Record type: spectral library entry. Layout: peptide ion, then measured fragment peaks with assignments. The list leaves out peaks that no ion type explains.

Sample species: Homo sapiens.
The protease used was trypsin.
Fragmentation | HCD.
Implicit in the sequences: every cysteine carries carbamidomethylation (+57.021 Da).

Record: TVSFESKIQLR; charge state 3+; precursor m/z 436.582
mz[120.081] = 2 "Imm-F"
mz[173.129] = 100 "a2"
mz[175.119] = 6 "y1"
mz[201.124] = 19 "b2"
mz[207.113] = 23 "internal-SF-CO"
mz[216.135] = 3 "internal-SK"
mz[235.108] = 13 "internal-SF"
mz[277.118] = 1 "internal-FE"
mz[288.156] = 1 "b3"
mz[288.203] = 1 "y2"
mz[364.152] = 2 "internal-SFE"
mz[416.263] = 9 "y3"
mz[529.346] = 17 "y4"
mz[554.312] = 5 "y9²⁺"
mz[657.441] = 5 "y5"
mz[744.472] = 15 "y6"
mz[873.510] = 10 "y7"
Estimated probability: 99%

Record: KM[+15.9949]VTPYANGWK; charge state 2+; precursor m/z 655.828
mz[129.102] = 76 "y1-H2O"
mz[130.086] = 9 "y1-NH3"
mz[136.075] = 12 "Imm-Y"
mz[147.112] = 17 "y1"
mz[159.091] = 21 "Imm-W"
mz[212.138] = 24 "b2-CH4SO"
mz[219.115] = 8 "internal-M[+15.9949]V-CO"
mz[247.109] = 10 "internal-M[+15.9949]V"
mz[259.110] = 8 "b2-NH3"
mz[276.136] = 12 "b2"
mz[311.205] = 8 "b3-CH4SO"
mz[375.203] = 11 "b3"
mz[390.212] = 15 "y3"
mz[412.252] = 11 "b4-CH4SO"
mz[476.249] = 10 "b4"
mz[504.253] = 11 "y4"
mz[575.295] = 16 "y5"
mz[623.829] = 69 "prec-CH4SO²⁺"
mz[646.825] = 19 "prec-H2O²⁺"
mz[647.316] = 31 "prec-NH3²⁺"
mz[818.378] = 10 "y7-NH3"
mz[835.404] = 100 "y7"
mz[936.450] = 51 "y8"
mz[950.469] = 8 "a9"
mz[978.459] = 10 "b9"
mz[1035.520] = 62 "y9"
mz[1118.557] = 29 "y10-CH4SO"
mz[1182.556] = 34 "y10"
Estimated probability: 99%

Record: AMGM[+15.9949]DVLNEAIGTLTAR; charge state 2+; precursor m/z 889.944
mz[175.090] = 6 "a2"
mz[175.119] = 9 "y1"
mz[203.085] = 5 "b2"
mz[205.064] = 6 "internal-GM[+15.9949]"
mz[246.156] = 11 "y2"
mz[260.106] = 12 "b3"
mz[320.091] = 21 "internal-GM[+15.9949]D"
mz[347.203] = 17 "y3"
mz[362.139] = 5 "internal-M[+15.9949]DV"
mz[407.141] = 9 "b4"
mz[419.160] = 7 "internal-GM[+15.9949]DV"
mz[451.130] = 9 "internal-MGM[+15.9949]D"
mz[460.287] = 17 "y4"
mz[504.157] = 13 "b5-H2O"
mz[522.164] = 13 "b5"
mz[557.238] = 14 "b6-CH4SO"
mz[561.335] = 11 "y5"
mz[593.241] = 11 "a6"
mz[618.357] = 93 "y6"
mz[621.236] = 17 "b6"
mz[731.440] = 37 "y7"
mz[734.319] = 9 "b7"
mz[802.477] = 54 "y8"
mz[931.519] = 39 "y9"
mz[960.379] = 5 "b9-NH3"
mz[977.407] = 5 "b9"
mz[1028.536] = 6 "y10-NH3"
mz[1045.563] = 90 "y10"
mz[1048.444] = 6 "b10"
mz[1141.621] = 6 "y11-NH3"
mz[1158.647] = 100 "y11"
mz[1257.714] = 18 "y12"
mz[1372.741] = 22 "y13"
Estimated probability: 99%